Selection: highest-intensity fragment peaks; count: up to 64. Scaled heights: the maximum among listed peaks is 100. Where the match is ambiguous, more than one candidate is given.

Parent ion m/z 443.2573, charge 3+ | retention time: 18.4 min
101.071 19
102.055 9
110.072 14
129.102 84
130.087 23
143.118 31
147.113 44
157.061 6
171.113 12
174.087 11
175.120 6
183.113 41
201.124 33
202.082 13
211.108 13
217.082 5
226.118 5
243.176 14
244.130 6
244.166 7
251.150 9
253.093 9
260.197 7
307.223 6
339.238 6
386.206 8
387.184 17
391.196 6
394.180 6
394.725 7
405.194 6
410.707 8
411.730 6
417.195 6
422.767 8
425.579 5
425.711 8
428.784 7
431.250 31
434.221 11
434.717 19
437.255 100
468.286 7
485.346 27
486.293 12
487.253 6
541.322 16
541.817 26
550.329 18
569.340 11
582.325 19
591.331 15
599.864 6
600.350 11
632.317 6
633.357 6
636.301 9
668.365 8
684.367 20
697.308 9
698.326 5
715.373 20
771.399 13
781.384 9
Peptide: EVQDKDKPLKK
ID confidence: firm
Other candidates: none found
Mods: none
Monoisotopic mass: 1326.7507 Da
Precursor error: -0.5 ppm
Share of listed intensity explained: 53%
Taxon: Homo sapiens
Measured neutral mass: 1326.750 Da
Peak annotations: y1 147.11; y4 485.35; y4^2+ 243.18; y5^2+ 307.22; y7^2+ 428.78; y8^2+ 486.29; y9^2+ 550.33; y10^2+ 599.86; b10^2+ 591.33; y1-H2O 129.10; y1-NH3 130.09; y9-H2O^2+ 541.32; y9-NH3^2+ 541.82; b2-H2O 211.11; b6-H2O 697.31; b10-H2O^2+ 582.33; a1 102.06; a2 201.12; precursor-H2O^3+ 437.26; int(DK) 244.13; int(KPL) 339.24; int(DKDK) 487.25; Imm-Q 101.07

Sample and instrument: Taxonomy: Homo sapiens. Conditions of this sample: material: glioblastoma cell line cells. Dissociation method: HCD.